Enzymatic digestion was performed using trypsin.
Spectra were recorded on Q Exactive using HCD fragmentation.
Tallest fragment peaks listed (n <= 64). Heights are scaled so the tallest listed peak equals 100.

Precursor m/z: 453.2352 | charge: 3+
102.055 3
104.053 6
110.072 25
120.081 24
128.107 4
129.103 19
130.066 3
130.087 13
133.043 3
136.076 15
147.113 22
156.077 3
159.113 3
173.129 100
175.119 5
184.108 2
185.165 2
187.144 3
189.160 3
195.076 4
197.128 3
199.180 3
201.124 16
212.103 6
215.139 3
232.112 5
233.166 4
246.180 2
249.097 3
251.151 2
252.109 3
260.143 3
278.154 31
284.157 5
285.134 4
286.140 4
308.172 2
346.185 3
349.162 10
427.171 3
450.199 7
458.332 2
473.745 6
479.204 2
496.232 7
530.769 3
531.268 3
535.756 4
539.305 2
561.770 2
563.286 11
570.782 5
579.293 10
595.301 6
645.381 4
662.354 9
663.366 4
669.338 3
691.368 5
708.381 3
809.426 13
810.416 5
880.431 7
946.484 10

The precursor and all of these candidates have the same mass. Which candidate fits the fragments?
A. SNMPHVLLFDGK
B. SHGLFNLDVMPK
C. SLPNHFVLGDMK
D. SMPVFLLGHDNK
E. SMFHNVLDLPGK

C
The b and y ions that match come to 1 for A, 1 for B, 11 for C, 1 for D and 2 for E.

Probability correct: 99%
Assigned peaks: {"104.053": "imm. M", "110.072": "imm. H", "120.081": "imm. F", "129.103": "y1-H2O", "130.087": "y1-NH3", "147.113": "y1", "173.129": "a2", "184.108": "internal PN-CO", "201.124": "b2", "212.103": "internal PN", "252.109": "internal NH", "260.143": "y2-H2O", "278.154": "y2", "285.134": "internal HF", "286.140": "internal LGD", "349.162": "internal PNH", "450.199": "y4", "473.745": "y8^2", "496.232": "internal PNHF", "530.769": "y9^2", "531.268": "b5-H2O", "563.286": "y5", "570.782": "y10-NH3^2", "579.293": "y10^2", "595.301": "internal PNHFV", "662.354": "y6", "708.381": "internal PNHFVL", "809.426": "y7", "946.484": "y8"}